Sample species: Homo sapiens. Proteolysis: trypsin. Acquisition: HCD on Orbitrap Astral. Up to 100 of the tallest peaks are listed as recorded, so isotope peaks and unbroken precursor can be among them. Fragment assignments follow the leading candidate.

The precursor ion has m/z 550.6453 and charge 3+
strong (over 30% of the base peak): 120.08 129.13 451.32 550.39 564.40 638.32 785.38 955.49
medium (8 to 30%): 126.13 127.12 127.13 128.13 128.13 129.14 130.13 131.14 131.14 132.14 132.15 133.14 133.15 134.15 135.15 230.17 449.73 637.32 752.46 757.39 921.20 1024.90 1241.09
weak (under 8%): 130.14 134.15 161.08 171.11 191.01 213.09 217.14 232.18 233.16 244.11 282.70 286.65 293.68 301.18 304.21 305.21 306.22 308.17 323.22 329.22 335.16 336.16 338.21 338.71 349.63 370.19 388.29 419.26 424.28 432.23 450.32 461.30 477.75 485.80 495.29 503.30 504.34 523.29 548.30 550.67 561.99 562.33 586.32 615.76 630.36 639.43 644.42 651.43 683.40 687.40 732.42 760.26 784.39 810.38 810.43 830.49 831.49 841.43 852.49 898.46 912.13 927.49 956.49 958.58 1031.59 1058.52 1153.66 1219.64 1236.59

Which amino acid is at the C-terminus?
It is lysine (K).

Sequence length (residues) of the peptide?
A total of 9 residues.

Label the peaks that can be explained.
F immonium 120.08 | reporter ion 126.13 | reporter ion 127.12 | reporter ion 127.13 | reporter ion 128.13 | reporter ion 128.13 | reporter ion 129.13 | reporter ion 129.14 | reporter ion 130.13 | reporter ion 130.14 | reporter ion 131.14 | reporter ion 131.14 | reporter ion 132.14 | reporter ion 132.15 | reporter ion 133.14 | reporter ion 133.15 | reporter ion 134.15 | reporter ion 134.15 | reporter ion 135.15 | int(IG) 171.11 | y(2)++ 282.70 | tag ion 305.21 | y(1) 451.32 | a(2) 495.29 | b(2) 523.29 | y(2) 564.40 | b(3) 638.32 | y(4) 752.46 | a(4) 757.39 | b(4) 785.38 | b(5) 898.46 | a(6) 927.49 | b(6) 955.49 | b(6) M+1 956.49

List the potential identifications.
(tmtpro)-SMDFIGMIK(tmtpro)
Posterior probability: 99%

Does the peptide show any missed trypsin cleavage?
There are none.

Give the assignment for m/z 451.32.
For m/z 451.32, the assignment is y(1): the last residue (K), charge 1+.